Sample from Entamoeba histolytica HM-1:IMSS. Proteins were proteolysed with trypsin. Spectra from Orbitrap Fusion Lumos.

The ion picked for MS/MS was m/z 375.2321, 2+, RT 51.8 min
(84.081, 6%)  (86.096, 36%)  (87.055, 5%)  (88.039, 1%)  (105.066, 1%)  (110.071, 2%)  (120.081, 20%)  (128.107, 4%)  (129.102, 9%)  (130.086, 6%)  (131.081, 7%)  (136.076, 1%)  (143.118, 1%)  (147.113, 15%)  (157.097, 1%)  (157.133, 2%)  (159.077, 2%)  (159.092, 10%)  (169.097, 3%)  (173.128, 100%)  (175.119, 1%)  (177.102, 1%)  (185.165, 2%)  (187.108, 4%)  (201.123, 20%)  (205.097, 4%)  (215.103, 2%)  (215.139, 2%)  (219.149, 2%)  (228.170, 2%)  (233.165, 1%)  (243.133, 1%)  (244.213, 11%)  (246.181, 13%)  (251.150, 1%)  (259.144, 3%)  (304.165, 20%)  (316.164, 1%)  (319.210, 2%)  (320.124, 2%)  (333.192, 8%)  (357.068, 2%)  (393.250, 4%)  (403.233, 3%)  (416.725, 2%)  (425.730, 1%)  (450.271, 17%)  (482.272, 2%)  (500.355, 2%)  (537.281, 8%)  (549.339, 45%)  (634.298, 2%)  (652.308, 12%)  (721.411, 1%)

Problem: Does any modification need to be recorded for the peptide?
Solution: No reportable modification.

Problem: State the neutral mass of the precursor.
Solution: 748.450 Da [(m/z − 1.00728) × 2].

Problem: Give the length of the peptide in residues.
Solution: Residues: 7.

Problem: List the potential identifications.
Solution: SIVGFVK
Assignment confidence: 99%

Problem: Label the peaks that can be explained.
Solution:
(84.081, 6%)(Imm-K-17)  (86.096, 36%)(Imm-L/I)  (87.055, 5%)(n/a)  (88.039, 1%)(n/a)  (105.066, 1%)(n/a)  (110.071, 2%)(n/a)  (120.081, 20%)(Imm-F)  (128.107, 4%)(n/a)  (129.102, 9%)(y1-18)  (130.086, 6%)(y1-17)  (131.081, 7%)(n/a)  (136.076, 1%)(n/a)  (143.118, 1%)(n/a)  (147.113, 15%)(y1)  (157.097, 1%)(int(VG))  (157.133, 2%)(n/a)  (159.077, 2%)(n/a)  (159.092, 10%)(n/a)  (169.097, 3%)(n/a)  (173.128, 100%)(a2)  (175.119, 1%)(n/a)  (177.102, 1%)(int(GF-28))  (185.165, 2%)(n/a)  (187.108, 4%)(n/a)  (201.123, 20%)(b2)  (205.097, 4%)(int(GF))  (215.103, 2%)(n/a)  (215.139, 2%)(n/a)  (219.149, 2%)(n/a)  (228.170, 2%)(y2-18)  (233.165, 1%)(n/a)  (243.133, 1%)(n/a)  (244.213, 11%)(n/a)  (246.181, 13%)(y2)  (251.150, 1%)(n/a)  (259.144, 3%)(n/a)  (304.165, 20%)(int(VGF))  (316.164, 1%)(n/a)  (319.210, 2%)(n/a)  (320.124, 2%)(n/a)  (333.192, 8%)(n/a)  (357.068, 2%)(n/a)  (393.250, 4%)(y3)  (403.233, 3%)(int(VGFV))  (416.725, 2%)(n/a)  (425.730, 1%)(n/a)  (450.271, 17%)(y4)  (482.272, 2%)(n/a)  (500.355, 2%)(n/a)  (537.281, 8%)(n/a)  (549.339, 45%)(y5)  (634.298, 2%)(n/a)  (652.308, 12%)(n/a)  (721.411, 1%)(n/a)

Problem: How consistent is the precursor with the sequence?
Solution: The theoretical m/z is 375.2314, which gives an error of +1.8 ppm.

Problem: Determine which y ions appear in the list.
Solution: y1, y2, y3, y4 and y5.